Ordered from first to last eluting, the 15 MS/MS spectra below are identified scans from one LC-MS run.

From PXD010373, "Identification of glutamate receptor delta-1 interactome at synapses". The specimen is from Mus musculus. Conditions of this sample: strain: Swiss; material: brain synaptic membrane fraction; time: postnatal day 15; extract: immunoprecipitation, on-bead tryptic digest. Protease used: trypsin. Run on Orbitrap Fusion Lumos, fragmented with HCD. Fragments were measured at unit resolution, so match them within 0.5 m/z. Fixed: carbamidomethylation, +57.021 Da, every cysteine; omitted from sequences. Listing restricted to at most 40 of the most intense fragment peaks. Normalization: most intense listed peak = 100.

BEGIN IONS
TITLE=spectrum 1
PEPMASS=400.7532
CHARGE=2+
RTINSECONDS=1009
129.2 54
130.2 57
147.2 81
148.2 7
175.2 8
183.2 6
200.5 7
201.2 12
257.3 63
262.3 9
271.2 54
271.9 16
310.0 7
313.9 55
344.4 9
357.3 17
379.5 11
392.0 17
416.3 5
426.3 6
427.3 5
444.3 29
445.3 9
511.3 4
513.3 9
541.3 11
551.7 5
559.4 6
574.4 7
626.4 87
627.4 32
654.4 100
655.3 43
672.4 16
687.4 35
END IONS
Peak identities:
  147.2 y1 +K
  687.4 y6
  344.4 y6++
  201.2 b2 +LS
  541.3 b5 +RSP
  271.2 b5++
  654.4 b6 +L
  129.2 y1-H2O
  130.2 y1-NH3
  183.2 b2-H2O
  416.3 a4
  357.3 y3 or b3
  444.3 y4 or b4
  392.0 p-H2O++
  655.3 b6 13C
Putative IDs:
#1 LSRSPLK (prob. 98%)
PTMs: none; Chemical formula: C35H65N11O10; Share of listed intensity explained: 59%; Bond coverage: 4 of 6

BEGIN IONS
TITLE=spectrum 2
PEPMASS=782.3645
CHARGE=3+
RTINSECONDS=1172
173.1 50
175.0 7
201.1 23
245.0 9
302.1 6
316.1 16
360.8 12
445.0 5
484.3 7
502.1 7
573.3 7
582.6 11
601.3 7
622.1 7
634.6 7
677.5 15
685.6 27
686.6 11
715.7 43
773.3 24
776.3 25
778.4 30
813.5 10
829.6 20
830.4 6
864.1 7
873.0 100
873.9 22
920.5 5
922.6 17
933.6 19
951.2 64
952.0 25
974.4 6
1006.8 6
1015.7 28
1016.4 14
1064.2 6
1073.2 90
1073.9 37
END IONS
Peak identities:
  175.0 y1 +R
  360.8 y6++
  622.1 y10++
  829.6 y14++
  873.0 y15++ +S
  582.6 y15+++
  922.6 y16++ +V
  951.2 y17++ +G
  634.6 y17+++
  1015.7 y18++ +E
  677.5 y18+++
  1073.2 y19++ +D
  201.1 b2 +SL
  316.1 b3 +D
  445.0 b4 +E
  502.1 b5 +G
  601.3 b6 +V
  813.5 b15++
  974.4 b18++ +PHS
  864.1 y15-H2O++
  484.3 b5-H2O
  173.1 a2
  573.3 a6
  715.7 y12++ or y19+++
  776.3 p-H2O+++
Putative IDs:
#1 SLDEGVSVEGEKEHEPHSSHR (prob. 99%)
PTMs: none; Chemical formula: C96H149N31O38; Share of listed intensity explained: 71%; Bond coverage: 10 of 20

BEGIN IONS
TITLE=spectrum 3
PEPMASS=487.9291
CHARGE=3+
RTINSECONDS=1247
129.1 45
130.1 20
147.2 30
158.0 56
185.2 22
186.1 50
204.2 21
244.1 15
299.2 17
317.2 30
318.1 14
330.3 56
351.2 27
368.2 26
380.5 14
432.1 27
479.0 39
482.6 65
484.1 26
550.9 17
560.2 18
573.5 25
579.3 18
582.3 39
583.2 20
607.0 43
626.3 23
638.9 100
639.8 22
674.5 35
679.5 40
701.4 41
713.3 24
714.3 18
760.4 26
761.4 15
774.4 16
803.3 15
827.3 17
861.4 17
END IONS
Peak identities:
  147.2 y1 +K
  204.2 y2 +G
  317.2 y3 +L
  330.3 y6++ +VKD
  774.4 y7 +D
  582.3 y10++ +NM[Oxidation]K
  638.9 y11++ +I
  674.5 y12++ +A
  186.1 b2 +NA
  299.2 b3 +I
  560.2 b5 +NM[Oxidation]
  803.3 b7 +KD
  129.1 y1-H2O
  158.0 a2
  573.5 b10++ or y10-H2O++
Putative IDs:
#1 NAINM[Oxidation]KDVKDLGK (prob. 99%)
PTMs: oxidation on M5; Chemical formula: C61H108N18O21S; Share of listed intensity explained: 46%; Bond coverage: 9 of 12

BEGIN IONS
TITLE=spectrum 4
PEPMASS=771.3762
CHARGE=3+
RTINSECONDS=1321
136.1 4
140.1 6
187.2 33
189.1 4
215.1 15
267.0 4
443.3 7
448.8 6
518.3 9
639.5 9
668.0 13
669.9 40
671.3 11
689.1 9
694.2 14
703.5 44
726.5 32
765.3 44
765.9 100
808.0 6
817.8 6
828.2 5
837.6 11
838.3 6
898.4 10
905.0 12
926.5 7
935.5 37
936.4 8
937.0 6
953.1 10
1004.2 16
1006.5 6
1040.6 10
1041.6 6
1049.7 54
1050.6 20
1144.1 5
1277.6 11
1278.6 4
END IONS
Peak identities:
  443.3 y4
  898.4 y9
  518.3 y10++ +H
  671.3 y20+++
  1049.7 y21++ +S
  215.1 b2 +TI
  1277.6 b13
  837.6 b17++
  935.5 b19++ +PV
  1004.2 b20++ +H
  669.9 b20+++
  703.5 b21+++ +T
  1040.6 y21-H2O++
  694.2 y21-H2O+++
  926.5 b19-H2O++
  187.2 a2
  639.5 b13++ or y6
  765.3 p-H2O+++
  1278.6 b13 13C
Putative IDs:
#1 TISSSSERGSSPTHSATPVHTSV (prob. 90%)
PTMs: none; Chemical formula: C94H154N30O38; Share of listed intensity explained: 59%; Bond coverage: 8 of 22

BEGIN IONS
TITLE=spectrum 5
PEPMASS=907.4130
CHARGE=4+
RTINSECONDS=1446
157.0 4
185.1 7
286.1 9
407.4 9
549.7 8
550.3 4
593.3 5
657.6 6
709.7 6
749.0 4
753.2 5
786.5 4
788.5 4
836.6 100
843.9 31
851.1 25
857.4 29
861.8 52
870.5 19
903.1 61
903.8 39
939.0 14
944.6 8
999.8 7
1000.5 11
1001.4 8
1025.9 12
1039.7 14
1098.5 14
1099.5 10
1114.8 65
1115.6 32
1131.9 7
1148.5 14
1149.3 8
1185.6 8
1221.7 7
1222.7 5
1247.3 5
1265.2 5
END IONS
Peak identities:
  407.4 y7++
  1098.5 y10 +PST
  549.7 y10++
  1185.6 y11 +S
  593.3 y11++
  657.6 y12++ +K
  870.5 y16++
  999.8 y19++ +GSD
  709.7 y20+++ +K
  1039.7 y29+++
  1114.8 y31+++ +PQ
  185.1 b2 +SP
  286.1 b3 +T
  944.6 b18++
  1221.7 b23++
  1265.2 b24++ +S
  939.0 b27+++ +PST
  857.4 y24-H2O+++ or y24-NH3+++
  1148.5 b22-H2O++ or y32+++
  903.1 p-H2O++++
  1099.5 y10 13C
Putative IDs:
#1 SPTPQNQDGDTMVEKGSDHSSDKSPSTPEQGVQR (prob. 90%)
PTMs: none; Chemical formula: C145H232N46O61S; Share of listed intensity explained: 47%; Bond coverage: 10 of 33

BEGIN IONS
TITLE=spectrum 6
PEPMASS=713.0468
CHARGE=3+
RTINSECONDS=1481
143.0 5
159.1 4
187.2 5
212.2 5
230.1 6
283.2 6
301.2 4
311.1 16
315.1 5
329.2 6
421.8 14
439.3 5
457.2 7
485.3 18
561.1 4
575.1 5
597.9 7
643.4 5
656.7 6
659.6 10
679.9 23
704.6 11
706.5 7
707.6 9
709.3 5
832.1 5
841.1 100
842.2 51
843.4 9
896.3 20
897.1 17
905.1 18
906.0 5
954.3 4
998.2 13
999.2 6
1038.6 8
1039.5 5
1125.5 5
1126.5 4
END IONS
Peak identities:
  421.8 y8++
  1038.6 y10 +PV
  1125.5 y11 +S
  706.5 y14++ +ASK
  841.1 y17++ +PAT
  905.1 y18++ +Q
  998.2 y20++ +SV
  143.0 b2 +AA
  230.1 b3 +S
  329.2 b4 +V
  457.2 b5 +Q
  832.1 y17-H2O++
  212.2 b3-H2O
  311.1 b4-H2O
  439.3 b5-H2O
  709.3 b8-NH3
  301.2 a4
  1039.5 y10 13C
  1126.5 y11 13C
Putative IDs:
#1 AASVQPATASKSPVPSQQASPK (prob. 90%)
PTMs: none; Chemical formula: C91H153N27O32; Share of listed intensity explained: 51%; Bond coverage: 8 of 21

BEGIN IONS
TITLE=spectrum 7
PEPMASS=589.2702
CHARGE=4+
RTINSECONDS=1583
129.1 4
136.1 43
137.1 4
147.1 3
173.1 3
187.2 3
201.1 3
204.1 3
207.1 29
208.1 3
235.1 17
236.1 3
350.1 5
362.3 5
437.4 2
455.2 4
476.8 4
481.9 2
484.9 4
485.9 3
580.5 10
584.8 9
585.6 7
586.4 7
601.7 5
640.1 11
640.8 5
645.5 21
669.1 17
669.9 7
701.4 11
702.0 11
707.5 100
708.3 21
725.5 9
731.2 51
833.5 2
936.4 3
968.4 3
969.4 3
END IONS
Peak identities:
  147.1 y1 +K
  204.1 y2 +G
  455.2 y5 +GGH
  586.4 y6 +M
  362.3 y7++ +H
  968.4 y10 +SSA
  484.9 y10++
  601.7 y12++ +SF
  645.5 y13++ +S
  702.0 y14++ +L
  640.1 y19+++
  669.1 y20+++ +S
  707.5 y21+++ +D
  731.2 y22+++ +A
  235.1 b2 +YA
  350.1 b3 +D
  476.8 b9++
  129.1 y1-H2O
  187.2 y2-NH3
  833.5 b8-H2O
  207.1 a2
  136.1 Imm-Y
Putative IDs:
#1 YADSSGRNTLSSFSSAHMGGHGK (prob. 99%)
PTMs: none; Chemical formula: C97H148N32O35S; Share of listed intensity explained: 76%; Bond coverage: 13 of 22

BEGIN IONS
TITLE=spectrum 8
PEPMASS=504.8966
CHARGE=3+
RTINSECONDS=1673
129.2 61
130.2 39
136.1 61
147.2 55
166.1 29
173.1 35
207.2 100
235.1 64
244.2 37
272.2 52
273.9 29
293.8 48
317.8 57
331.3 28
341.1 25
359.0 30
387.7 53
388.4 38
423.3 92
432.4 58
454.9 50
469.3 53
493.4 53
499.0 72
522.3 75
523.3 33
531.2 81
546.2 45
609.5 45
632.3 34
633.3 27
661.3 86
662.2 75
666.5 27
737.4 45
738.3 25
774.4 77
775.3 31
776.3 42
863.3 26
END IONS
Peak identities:
  147.2 y1 +K
  423.3 y3 +FE
  522.3 y4 +V
  737.4 y6 +SQ
  173.1 b2 +DG
  531.2 b5 +RSD
  776.3 b7 +MN
  863.3 b8 +S
  432.4 b8++
  546.2 b10++ +QV
  499.0 p-H2O+++
  523.3 y4 13C
  738.3 y6 13C
Putative IDs:
#1 DGRSDMNSQVFEK (prob. 99%)
PTMs: none; Chemical formula: C61H97N19O24S; Share of listed intensity explained: 34%; Bond coverage: 7 of 12

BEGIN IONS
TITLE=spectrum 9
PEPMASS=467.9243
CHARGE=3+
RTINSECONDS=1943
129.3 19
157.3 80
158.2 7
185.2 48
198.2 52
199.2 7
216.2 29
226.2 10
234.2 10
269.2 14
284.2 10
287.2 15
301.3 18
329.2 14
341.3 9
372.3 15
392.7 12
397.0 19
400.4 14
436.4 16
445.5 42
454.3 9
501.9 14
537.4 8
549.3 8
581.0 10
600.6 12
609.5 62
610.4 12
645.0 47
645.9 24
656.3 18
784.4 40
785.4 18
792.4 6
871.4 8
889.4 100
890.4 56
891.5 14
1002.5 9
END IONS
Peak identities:
  234.2 y2 +KS
  436.4 y4 +SD
  549.3 y5 +L
  792.4 y7 +DK
  397.0 y7++
  889.4 y8 +P
  445.5 y8++
  1002.5 y9 +L
  501.9 y9++
  537.4 y10++ +A
  581.0 y11++ +S
  609.5 y12++ +G
  645.0 y13++ +A
  185.2 b2 +LA
  329.2 b4 +GS
  400.4 b5 +A
  216.2 y2-H2O
  600.6 y12-H2O++
  157.3 a2
  301.3 a4
  372.3 a5
  890.4 y8 13C
Putative IDs:
#1 LAGSALPDKLSDKS (prob. 99%)
PTMs: none; Chemical formula: C60H104N16O22; Share of listed intensity explained: 68%; Bond coverage: 10 of 13

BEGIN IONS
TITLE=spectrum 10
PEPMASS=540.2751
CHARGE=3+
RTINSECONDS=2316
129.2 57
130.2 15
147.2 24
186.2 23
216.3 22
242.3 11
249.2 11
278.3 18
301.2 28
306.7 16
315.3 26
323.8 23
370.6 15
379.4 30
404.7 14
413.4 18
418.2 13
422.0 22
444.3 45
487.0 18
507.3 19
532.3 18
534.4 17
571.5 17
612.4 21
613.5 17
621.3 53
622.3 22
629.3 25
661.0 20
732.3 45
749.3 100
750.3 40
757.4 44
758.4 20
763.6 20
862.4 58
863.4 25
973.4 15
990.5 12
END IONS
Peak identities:
  147.2 y1 +K
  278.3 y2 +M
  621.3 y5 +DDL
  749.3 y6 +Q
  862.4 y7 +L
  990.5 y8 +Q
  216.3 b2 +SK
  444.3 b4 +EV
  629.3 b6 +GQ
  315.3 b6++
  757.4 b7 +Q
  379.4 b7++
  129.2 y1-H2O
  732.3 y6-NH3
  487.0 y8-H2O++
  612.4 b6-NH3
  534.4 p-H2O+++
  622.3 y5 13C
  750.3 y6 13C
  758.4 b7 13C
  863.4 y7 13C
Putative IDs:
#1 SKEVGQQLQDDLMK (prob. 99%)
PTMs: none; Chemical formula: C67H115N19O25S; Share of listed intensity explained: 68%; Bond coverage: 8 of 13

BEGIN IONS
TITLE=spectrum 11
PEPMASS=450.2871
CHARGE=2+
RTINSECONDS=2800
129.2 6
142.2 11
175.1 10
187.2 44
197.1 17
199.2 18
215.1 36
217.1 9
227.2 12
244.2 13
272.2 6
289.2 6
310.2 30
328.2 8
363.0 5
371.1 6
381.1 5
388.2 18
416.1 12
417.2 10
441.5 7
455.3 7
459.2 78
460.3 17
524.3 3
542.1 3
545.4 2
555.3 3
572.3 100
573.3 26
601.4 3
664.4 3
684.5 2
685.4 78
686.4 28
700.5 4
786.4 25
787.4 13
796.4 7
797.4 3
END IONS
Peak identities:
  175.1 y1 +R
  289.2 y2 +N
  388.2 y3 +V
  459.2 y4 +A
  572.3 y5 +L
  685.4 y6 +I
  786.4 y7 +T
  215.1 b2 +LT
  328.2 b3 +I
  272.2 y2-NH3
  371.1 y3-NH3
  555.3 y5-NH3
  197.1 b2-H2O
  310.2 b3-H2O
  187.2 a2
  460.3 y4 13C
  573.3 y5 13C
  686.4 y6 13C
  787.4 y7 13C
Putative IDs:
#1 LTILAVNR (prob. 99%)
PTMs: none; Chemical formula: C40H74N12O11; Share of listed intensity explained: 79%; Bond coverage: 7 of 7

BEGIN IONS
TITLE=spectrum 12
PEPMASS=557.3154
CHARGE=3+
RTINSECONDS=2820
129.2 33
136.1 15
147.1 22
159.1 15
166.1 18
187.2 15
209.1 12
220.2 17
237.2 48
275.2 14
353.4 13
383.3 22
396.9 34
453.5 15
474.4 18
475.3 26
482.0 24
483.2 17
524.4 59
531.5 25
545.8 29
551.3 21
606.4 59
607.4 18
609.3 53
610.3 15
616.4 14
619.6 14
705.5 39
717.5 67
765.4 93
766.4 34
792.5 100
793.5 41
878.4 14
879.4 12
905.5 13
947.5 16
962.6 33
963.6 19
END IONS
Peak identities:
  147.1 y1 +K
  275.2 y2 +K
  475.3 y4 +SI
  606.4 y5 +M
  705.5 y6 +V
  353.4 y6++
  792.5 y7 +S
  396.9 y7++
  905.5 y8 +L
  453.5 y8++
  962.6 y9 +G
  482.0 y9++
  531.5 y10++ +V
  717.5 y14++
  237.2 b2 +VH
  609.3 b6
  765.4 b8 +VG
  383.3 b8++
  878.4 b9 +L
  129.2 y1-H2O
  947.5 b10-H2O
  474.4 b10-H2O++
  209.1 a2
  551.3 p-H2O+++
  607.4 y5 13C
  610.3 b6 13C
  766.4 b8 13C
  793.5 y7 13C
  963.6 y9 13C
Putative IDs:
#1 VHGSIDVGLSVMSIKK (prob. 99%)
PTMs: none; Chemical formula: C73H128N20O22S; Share of listed intensity explained: 81%; Bond coverage: 10 of 15

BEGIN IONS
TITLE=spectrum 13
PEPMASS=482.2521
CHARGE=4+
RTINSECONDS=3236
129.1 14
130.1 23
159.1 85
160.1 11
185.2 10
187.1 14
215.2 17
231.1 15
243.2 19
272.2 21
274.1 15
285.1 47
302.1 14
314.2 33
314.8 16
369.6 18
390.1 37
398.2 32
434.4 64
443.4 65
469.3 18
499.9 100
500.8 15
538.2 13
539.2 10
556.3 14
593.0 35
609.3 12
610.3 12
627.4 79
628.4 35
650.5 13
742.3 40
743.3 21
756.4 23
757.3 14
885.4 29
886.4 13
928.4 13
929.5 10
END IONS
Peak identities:
  756.4 y6
  885.4 y7 +E
  443.4 y7++
  499.9 y8++ +I
  593.0 y9++ +W
  285.1 b2 +FH
  398.2 b3 +L
  469.3 b4 +A
  556.3 b5 +S
  742.3 b7 +AD
  928.4 b8 +W
  129.1 y1-H2O
  130.1 y1-NH3
  538.2 b5-H2O
  609.3 b6-H2O
  314.2 b6++ or y5++
  610.3 y5-NH3 or b6-NH3
  627.4 y5 or b6
  650.5 y10++ or b11++
  159.1 Imm-W
  743.3 b7 13C
  757.3 y6 13C
  886.4 y7 13C
  929.5 b8 13C
Putative IDs:
#1 FHLASADWIEEPVRQK (prob. 99%)
PTMs: none; Chemical formula: C88H132N24O25; Share of listed intensity explained: 70%; Bond coverage: 8 of 15

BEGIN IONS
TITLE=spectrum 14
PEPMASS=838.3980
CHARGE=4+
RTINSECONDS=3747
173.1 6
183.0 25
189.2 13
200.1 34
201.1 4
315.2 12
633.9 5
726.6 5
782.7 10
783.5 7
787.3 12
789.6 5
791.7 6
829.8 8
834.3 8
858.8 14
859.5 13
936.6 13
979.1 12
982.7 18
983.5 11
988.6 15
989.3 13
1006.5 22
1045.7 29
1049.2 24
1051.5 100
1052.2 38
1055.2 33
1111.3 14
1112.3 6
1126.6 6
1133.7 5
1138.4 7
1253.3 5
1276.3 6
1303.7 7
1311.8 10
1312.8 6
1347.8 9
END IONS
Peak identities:
  189.2 y2 +AV
  1276.3 y20++
  1311.8 y21++ +A
  979.1 y24+++ +ELA
  1051.5 y26+++ +DT
  200.1 b2 +AQ
  315.2 b3 +D
  1055.2 b26+++
  183.0 b2-NH3
  834.3 p-H2O++++
Putative IDs:
#1 AQDTELAAYLENRQHYQMIQREDQETAV (prob. 90%)
PTMs: none; Chemical formula: C141H220N42O51S; Share of listed intensity explained: 42%; Bond coverage: 6 of 27

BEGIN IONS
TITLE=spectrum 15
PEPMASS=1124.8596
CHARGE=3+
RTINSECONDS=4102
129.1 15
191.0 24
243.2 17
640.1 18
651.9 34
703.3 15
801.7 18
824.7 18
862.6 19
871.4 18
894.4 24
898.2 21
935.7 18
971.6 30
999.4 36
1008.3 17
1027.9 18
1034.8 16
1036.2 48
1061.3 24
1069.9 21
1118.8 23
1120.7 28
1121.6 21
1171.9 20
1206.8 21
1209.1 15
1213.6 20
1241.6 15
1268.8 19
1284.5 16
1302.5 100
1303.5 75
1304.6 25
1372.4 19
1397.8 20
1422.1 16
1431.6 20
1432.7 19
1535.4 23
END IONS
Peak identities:
  191.0 y2 +TA
  703.3 y6
  1302.5 y11
  651.9 y11++
  1431.6 y12 +E
  243.2 b4++
  894.4 b8
  1008.3 b9 +N
  871.4 b16++
  935.7 b17++ +E
  971.6 b18++ +A
  1036.2 b19++ +E
  1206.8 b22++ +PDE
  1535.4 b27++
  1284.5 y11-H2O
  862.6 b16-H2O++
  1118.8 p-H2O+++
  1303.5 y11 13C
  1432.7 y12 13C
Putative IDs:
#1 LAWNKPIANMSAVDTEEAEPDEEERENITA (prob. 90%)
PTMs: none; Chemical formula: C142H222N38O55S; Share of listed intensity explained: 57%; Bond coverage: 11 of 29